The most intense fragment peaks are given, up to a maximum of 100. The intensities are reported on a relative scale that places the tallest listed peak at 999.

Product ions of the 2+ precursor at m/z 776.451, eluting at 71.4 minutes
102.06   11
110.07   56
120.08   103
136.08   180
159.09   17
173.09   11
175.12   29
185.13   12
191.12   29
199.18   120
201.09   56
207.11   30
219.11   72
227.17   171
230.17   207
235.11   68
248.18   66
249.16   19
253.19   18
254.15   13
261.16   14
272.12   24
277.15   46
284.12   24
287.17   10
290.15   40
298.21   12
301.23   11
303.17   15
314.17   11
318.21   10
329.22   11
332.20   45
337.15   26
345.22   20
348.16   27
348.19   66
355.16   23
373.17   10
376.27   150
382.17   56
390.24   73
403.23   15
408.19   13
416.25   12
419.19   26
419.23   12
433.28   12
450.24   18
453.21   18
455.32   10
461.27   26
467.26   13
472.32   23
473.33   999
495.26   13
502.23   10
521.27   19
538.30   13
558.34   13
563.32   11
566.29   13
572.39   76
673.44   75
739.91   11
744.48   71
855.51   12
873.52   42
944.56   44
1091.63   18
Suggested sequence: LLYAFAEATVPK[TMT6plex], near certain
Elemental formula: C72[13C]4H119N14[15N]O19 | Calculated mass: 1550.8911 Da | Backbone bonds with an ion: 10 of 11 | Protein match: Propionyl-CoA carboxylase beta chain, mitochondrial (Pccb, Q99MN9)
Fragment matches: 102.06 E immonium, 120.08 F immonium, 136.08 Y immonium, 173.09 internal AT, 191.12 internal AF-CO, 199.18 a2, 201.09 internal AE, 207.11 internal YA-CO, 219.11 internal AF, 227.17 b2, 230.17 whole tag, 235.11 internal YA, 249.16 internal LY-CO, 272.12 internal AEA, 277.15 internal LY, 290.15 internal AFA, 348.16 internal FAE, 348.19 internal LYA, 373.17 internal AEAT, 376.27 y1, 382.17 internal YAF, 390.24 b3, 419.19 internal AFAE, 433.28 a4, 453.21 internal YAFA, 455.32 y2-H2O, 461.27 b4, 473.33 y2, 495.26 internal LYAF, 572.39 y3, 673.44 y4, 744.48 y5, 855.51 y6-H2O, 873.52 y6, 944.56 y7, 1091.63 y8

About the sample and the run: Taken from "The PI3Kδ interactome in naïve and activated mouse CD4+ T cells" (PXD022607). Source species: Mus musculus. Conditions of this sample: material: CD4+ T cell blasts; extract: streptavidin affinity purification; mixed: p110δ-AviTag vs control pull-down, unstimulated vs TCR-stimulated. Proteins were subjected to digestion with trypsin. Note that the data were acquired on Q Exactive Plus with HCD fragmentation.